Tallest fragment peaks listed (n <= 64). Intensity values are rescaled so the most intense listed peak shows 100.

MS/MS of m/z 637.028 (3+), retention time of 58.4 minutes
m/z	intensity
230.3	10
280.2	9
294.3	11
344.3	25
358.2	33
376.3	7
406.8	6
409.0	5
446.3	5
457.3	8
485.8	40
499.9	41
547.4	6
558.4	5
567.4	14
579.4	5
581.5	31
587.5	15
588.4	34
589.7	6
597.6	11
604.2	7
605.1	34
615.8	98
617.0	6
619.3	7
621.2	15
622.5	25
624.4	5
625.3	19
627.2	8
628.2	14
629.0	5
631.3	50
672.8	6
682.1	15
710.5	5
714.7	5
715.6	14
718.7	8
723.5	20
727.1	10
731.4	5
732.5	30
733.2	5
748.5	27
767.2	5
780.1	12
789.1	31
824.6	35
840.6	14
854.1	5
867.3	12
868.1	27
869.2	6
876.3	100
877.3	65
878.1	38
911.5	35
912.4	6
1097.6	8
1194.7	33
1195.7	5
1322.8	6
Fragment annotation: 446.3 -> y4, 547.4 -> y5, 748.5 -> y7, 911.5 -> y8, 1097.6 -> y9, 1194.7 -> y10, 1322.8 -> y11, 587.5 -> b1, 294.3 -> b1++, 715.6 -> b2, 358.2 -> b2++, 406.8 -> b3++, 499.9 -> b4++, 581.5 -> b5++, 682.1 -> b7++, 732.5 -> b8++, 789.1 -> b9++, 824.6 -> b10++, 868.1 -> b11++, 731.4 -> y7-NH3, 723.5 -> b8-H2O++, 780.1 -> b9-H2O++, 631.3 -> precursor-H2O+++, 912.4 -> y8 isotope, 1195.7 -> y10 isotope
Shortlist:
#1 (tmt)-K(tmt)QPWYNSTLASR, 0.99
Modified residues: a TMT 6/10/11-plex tag on the N-terminus and a TMT 6/10/11-plex tag on K1
Molecular formula: C81[13C]8H139N21[15N]2O23
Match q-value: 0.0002
Source protein: E3 ubiquitin-protein ligase COP1 (COP1, Q8NHY2)
Measured neutral mass: 1908.062 Da
Order taken from the database: N6-S7

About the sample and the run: The biological source of the sample is Homo sapiens. The digestion used trypsin. The instrument in this experiment was Orbitrap Fusion Lumos; ions were fragmented by CID. Fragments were measured at unit resolution, so match them within 0.5 m/z.